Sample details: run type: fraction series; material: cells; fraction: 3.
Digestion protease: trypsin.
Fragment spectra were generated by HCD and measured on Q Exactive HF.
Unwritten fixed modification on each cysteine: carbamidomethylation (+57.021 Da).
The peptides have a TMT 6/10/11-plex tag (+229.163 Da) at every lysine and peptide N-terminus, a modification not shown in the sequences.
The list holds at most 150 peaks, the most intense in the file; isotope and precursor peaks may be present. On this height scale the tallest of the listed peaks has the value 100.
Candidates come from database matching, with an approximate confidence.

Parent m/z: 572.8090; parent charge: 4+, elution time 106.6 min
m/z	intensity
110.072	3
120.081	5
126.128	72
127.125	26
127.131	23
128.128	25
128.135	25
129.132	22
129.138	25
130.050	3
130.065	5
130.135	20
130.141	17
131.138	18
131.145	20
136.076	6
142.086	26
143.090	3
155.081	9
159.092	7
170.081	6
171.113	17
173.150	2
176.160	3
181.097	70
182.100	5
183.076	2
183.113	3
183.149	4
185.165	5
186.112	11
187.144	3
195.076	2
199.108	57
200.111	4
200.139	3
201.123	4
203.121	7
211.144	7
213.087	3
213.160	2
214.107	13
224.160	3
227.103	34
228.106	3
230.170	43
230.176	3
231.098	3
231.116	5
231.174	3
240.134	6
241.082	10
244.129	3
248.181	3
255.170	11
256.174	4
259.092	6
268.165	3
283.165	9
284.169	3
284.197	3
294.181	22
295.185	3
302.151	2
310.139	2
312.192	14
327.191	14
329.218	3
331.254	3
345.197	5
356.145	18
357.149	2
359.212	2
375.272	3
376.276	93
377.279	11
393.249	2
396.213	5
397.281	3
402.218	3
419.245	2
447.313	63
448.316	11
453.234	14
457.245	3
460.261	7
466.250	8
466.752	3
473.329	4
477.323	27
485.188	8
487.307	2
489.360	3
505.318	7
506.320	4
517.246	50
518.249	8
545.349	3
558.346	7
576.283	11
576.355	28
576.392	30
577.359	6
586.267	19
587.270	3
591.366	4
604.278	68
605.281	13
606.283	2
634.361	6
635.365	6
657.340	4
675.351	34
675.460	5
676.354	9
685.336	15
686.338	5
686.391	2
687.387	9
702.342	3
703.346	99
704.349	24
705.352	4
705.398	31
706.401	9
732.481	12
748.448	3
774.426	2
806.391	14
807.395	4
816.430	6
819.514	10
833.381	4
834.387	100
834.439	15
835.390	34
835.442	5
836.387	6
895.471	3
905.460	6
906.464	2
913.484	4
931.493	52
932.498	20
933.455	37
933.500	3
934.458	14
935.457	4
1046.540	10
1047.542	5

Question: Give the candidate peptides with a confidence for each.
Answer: DGDSVMVLPTIPEEEAK
Certainty: 0.99

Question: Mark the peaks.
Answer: y1 (376.28) | y2 (447.31) | y2^2 (224.16) | y3 (576.36) | y4 (705.40) | y5 (834.44) | y6 (931.49) | y6^2 (466.25) | b1 (345.20) | b2 (402.22) | b3 (517.25) | b4 (604.28) | b5 (703.35) | b6 (834.39) | b7 (933.46) | b8 (1046.54) | y3-H2O (558.35) | y4-H2O (687.39) | y5-H2O (816.43) | y6-H2O (913.48) | y6-H2O^2 (457.25) | b4-H2O (586.27) | b5-H2O (685.34) | a4 (576.28) | a5 (675.35) | a6 (806.39) | a7 (905.46) | int PT-CO (171.11) | int PT-H2O (181.10) | int LP-CO (183.15) | int VL-CO (185.17) | int PT (199.11) | int VM-CO (203.12) | int LP (211.14) | int VL (213.16) | int PE (227.10) | int EE-CO (231.10) | int VM (231.12) | int EE-H2O (241.08) | int EE (259.09) | int LPT-H2O (294.18) | int LPT (312.19) | int PEE (356.15) | int PEEE (485.19) | intact tag (230.17) | tag reporter (126.13) | tag reporter (127.13) | tag reporter (127.13) | tag reporter (128.13) | tag reporter (128.14) | tag reporter (129.13) | tag reporter (129.14) | tag reporter (130.14) | tag reporter (130.14) | tag reporter (131.14) | tag reporter (131.15) | int PT-H2O iso1 (182.10) | int PT iso1 (200.11) | int PE iso1 (228.11) | int LPT-H2O iso1 (295.19) | int PEE iso1 (357.15) | y1 iso1 (377.28) | y2 iso1 (448.32) | y6^2 iso1 (466.75) | b3 iso1 (518.25) | y3 iso1 (577.36) | b4-H2O iso1 (587.27) | b4 iso1 (605.28) | b4 iso2 (606.28) | a5 iso1 (676.35) | b5-H2O iso1 (686.34) | b5 iso1 (704.35) | b5 iso2 (705.35) | y4 iso1 (706.40) | a6 iso1 (807.40) | b6 iso1 (835.39) | y5 iso1 (835.44) | b6 iso2 (836.39) | a7 iso1 (906.46) | y6 iso1 (932.50) | y6 iso2 (933.50) | b7 iso1 (934.46) | b7 iso2 (935.46) | b8 iso1 (1047.54)

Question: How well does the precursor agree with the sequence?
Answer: Compared with the calculated m/z (572.8079), the error amounts to +2.0 ppm.

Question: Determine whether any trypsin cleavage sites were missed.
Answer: No, none.